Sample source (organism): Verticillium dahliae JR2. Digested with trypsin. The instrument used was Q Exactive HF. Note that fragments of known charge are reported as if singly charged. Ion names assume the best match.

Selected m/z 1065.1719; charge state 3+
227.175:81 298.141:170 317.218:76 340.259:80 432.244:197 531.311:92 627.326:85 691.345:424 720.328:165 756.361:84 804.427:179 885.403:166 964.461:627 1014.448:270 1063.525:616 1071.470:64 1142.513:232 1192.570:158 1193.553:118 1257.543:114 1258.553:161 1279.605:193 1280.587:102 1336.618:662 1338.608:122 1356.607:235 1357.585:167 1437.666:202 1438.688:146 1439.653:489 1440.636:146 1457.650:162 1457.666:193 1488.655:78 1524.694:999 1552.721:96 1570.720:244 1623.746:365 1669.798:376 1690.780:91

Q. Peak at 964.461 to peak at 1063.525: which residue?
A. A residue mass of 99.068, that of valine (V), matches the observed gap of 99.064.

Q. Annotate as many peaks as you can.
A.
| m/z | ion |
|---|---|
| 1524.69 | y14 |
| 1336.62 | y12 |
| 964.46 | y8 |
| 1063.53 | y9 |
| 1439.65 | b14-H2O |
| 691.35 | y6 |
| 1669.80 | b16 |
| 1623.75 | y15 |
| 1014.45 | b9 |
| 1570.72 | b15 |
| 1356.61 | b13 |
| 1142.51 | b11 |
| 1437.67 | y13 |
| 432.24 | y4 |
| 1279.61 | y11 |
| 804.43 | y7 |
| 885.40 | b8 |
| 720.33 | b14-H2O++ |
| 1457.65 | b14 |
| 1258.55 | b12 isotope |
| 1192.57 | y10 |
| 1338.61 | b13-H2O |
| 1257.54 | b12 |
| 1552.72 | b15-H2O |
| 531.31 | y5 |
| 627.33 | b6 |
| 756.36 | b7 |
| 317.22 | y3 |
| 1071.47 | b10 |

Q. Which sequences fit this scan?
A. GGYVLHEEEGADVTLVSTGSEVC(+57.02)IC(+57.02)VDAVK (secure)

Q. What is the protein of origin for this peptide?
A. Transketolase (BJF96_g2608, A0A2J8FS45), residues 544 to 573.

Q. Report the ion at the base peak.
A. The annotation at m/z 1524.694 is y14, which stands for the last 14 residues (STGSEVCICVDAVK), charge 1+.

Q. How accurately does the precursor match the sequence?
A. Compared with the calculated m/z (1065.1724), the error amounts to -0.5 ppm.

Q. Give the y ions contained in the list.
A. y3, y4, y5, y6, y7, y8, y9, y10, y11, y12, y13, y14 and y15.